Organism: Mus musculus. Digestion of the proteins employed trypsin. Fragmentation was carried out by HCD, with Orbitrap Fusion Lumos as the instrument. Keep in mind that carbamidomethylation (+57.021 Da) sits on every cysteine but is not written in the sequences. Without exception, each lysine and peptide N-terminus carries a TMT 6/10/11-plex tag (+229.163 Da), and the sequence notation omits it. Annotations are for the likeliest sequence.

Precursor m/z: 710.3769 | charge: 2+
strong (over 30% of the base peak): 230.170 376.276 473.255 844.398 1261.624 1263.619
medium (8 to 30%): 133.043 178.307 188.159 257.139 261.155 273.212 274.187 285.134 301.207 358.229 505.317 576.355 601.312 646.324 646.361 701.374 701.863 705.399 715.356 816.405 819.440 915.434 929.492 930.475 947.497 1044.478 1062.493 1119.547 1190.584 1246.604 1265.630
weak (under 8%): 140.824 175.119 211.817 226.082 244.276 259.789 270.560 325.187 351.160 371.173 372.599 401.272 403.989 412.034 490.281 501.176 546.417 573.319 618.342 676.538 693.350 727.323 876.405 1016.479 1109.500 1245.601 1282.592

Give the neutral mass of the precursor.
Applying (m/z − 1.00728) × 2 yields 1418.739 Da.

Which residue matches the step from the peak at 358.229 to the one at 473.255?
The residue matching the gap of 115.026 is aspartate (D), residue mass 115.027.

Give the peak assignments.
376.28	y1
505.32	y2
576.36	y3
705.40	y4
819.44	y5
947.50	y6
1119.55	y8
301.21	b1
358.23	b2
473.26	b3
601.31	b4
715.36	b5
844.40	b6
915.43	b7
1044.48	b8
929.49	y6-H2O
930.48	y6-NH3
273.21	a1
573.32	a4
816.41	a6
1016.48	a8
701.37	precursor-H2O++
701.86	precursor-NH3++
230.17	tag ion

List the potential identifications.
{"AGDQNEAEK": "99%"}